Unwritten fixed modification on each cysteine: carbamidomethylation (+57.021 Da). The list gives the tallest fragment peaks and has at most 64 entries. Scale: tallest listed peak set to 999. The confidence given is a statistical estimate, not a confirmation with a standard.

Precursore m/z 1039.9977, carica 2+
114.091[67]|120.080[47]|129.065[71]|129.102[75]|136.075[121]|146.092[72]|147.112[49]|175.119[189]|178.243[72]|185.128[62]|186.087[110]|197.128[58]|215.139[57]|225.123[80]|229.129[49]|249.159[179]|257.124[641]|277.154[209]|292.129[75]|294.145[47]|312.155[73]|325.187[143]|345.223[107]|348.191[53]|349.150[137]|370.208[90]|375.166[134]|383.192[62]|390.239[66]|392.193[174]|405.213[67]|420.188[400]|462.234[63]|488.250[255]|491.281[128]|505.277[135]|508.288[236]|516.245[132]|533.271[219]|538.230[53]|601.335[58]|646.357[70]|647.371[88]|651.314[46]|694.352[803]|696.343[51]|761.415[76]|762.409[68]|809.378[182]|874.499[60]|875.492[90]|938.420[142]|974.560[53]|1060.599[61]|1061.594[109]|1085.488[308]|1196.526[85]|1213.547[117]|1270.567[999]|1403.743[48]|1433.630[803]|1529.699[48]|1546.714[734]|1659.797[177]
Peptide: AGQYILYGQFEDGEYGIR, probability 99%
Mods: none
Share of listed intensity explained: 76%
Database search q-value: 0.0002
Cleavage: one end was not made by the enzyme
Fragment annotation:
114.091[67] "none"|120.080[47] "imm(F)"|129.065[71] "b2"|129.102[75] "none"|136.075[121] "imm(Y)"|146.092[72] "none"|147.112[49] "none"|175.119[189] "y1"|178.243[72] "none"|185.128[62] "none"|186.087[110] "int GQ"|197.128[58] "none"|215.139[57] "none"|225.123[80] "none"|229.129[49] "a3"|249.159[179] "int YI-CO"|257.124[641] "b3"|277.154[209] "int YI"|292.129[75] "int QY"|294.145[47] "none"|312.155[73] "none"|325.187[143] "none"|345.223[107] "y3"|348.191[53] "none"|349.150[137] "int GQY"|370.208[90] "none"|375.166[134] "none"|383.192[62] "none"|390.239[66] "int YIL"|392.193[174] "a4"|405.213[67] "int QYI"|420.188[400] "b4"|462.234[63] "int GQYI"|488.250[255] "none"|491.281[128] "none"|505.277[135] "a5"|508.288[236] "y4"|516.245[132] "b5-NH3"|533.271[219] "b5"|538.230[53] "none"|601.335[58] "none"|646.357[70] "b6"|647.371[88] "none"|651.314[46] "none"|694.352[803] "y6"|696.343[51] "none"|761.415[76] "none"|762.409[68] "none"|809.378[182] "y7"|874.499[60] "none"|875.492[90] "none"|938.420[142] "y8"|974.560[53] "none"|1060.599[61] "none"|1061.594[109] "none"|1085.488[308] "y9"|1196.526[85] "y10-NH3"|1213.547[117] "y10"|1270.567[999] "y11"|1403.743[48] "none"|1433.630[803] "y12"|1529.699[48] "y13-NH3"|1546.714[734] "y13"|1659.797[177] "y14"

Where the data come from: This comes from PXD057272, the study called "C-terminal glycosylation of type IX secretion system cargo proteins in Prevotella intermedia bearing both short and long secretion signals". The sample was taken from Prevotella intermedia ATCC 25611 = DSM 20706. Sample details: strain: ATCC 25611; medium: brain-heart infusion and tryptic soy broth with hemin, vitamin K and cysteine; time: 24 h growth. Cleaved with trypsin. Recorded on Orbitrap Fusion Lumos.